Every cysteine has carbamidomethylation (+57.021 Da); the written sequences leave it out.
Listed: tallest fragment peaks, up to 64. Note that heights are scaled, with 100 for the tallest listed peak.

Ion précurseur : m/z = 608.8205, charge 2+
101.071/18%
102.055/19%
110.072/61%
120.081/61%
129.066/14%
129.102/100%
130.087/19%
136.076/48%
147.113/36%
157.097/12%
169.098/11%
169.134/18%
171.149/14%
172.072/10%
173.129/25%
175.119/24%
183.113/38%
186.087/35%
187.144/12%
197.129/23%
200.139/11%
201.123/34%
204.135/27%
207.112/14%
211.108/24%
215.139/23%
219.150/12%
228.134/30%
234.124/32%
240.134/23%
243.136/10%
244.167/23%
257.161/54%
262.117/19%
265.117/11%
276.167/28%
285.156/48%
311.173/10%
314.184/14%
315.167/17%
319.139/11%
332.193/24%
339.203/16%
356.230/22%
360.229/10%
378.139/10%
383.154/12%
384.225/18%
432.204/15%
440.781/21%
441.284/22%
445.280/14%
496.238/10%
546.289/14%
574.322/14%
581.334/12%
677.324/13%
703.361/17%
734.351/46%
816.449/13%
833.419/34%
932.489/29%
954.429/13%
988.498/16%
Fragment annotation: y1 = 147.113; y5 = 546.289; y6 = 677.324; y7 = 734.351; y8 = 833.419; y9 = 932.489; b2 = 129.066; b3 = 186.087; b4 = 285.156; b5 = 384.225; y1-H2O = 129.102; y1-NH3 = 130.087; b11-NH3 = 954.429; a2 = 101.071; a4 = 257.161; a5 = 356.230; internal-AGV = 228.134; imm E = 102.055
Proposed peptide: GAGVVVGMGENVK (confidence 99%)
Modified residues: none | Elemental formula: C51H89N15O17S | Calculated mass: 1215.6282 Da | Intensity explained: 38% | Bond coverage: 8 of 12 | Observed mass: 1215.626 Da | Specificity: one end was not made by the enzyme

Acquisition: Sample source (organism): Saccharomyces cerevisiae. The sample: material: affinity-purified protein complexes from cell lysate; medium: YPD rich medium; time: grown to OD600 1.0; extract: anti-FLAG or IgG bead affinity purification, on-bead trypsin digest. Digestion enzyme: trypsin. Mass spectrometer Q Exactive HF, fragmentation HCD.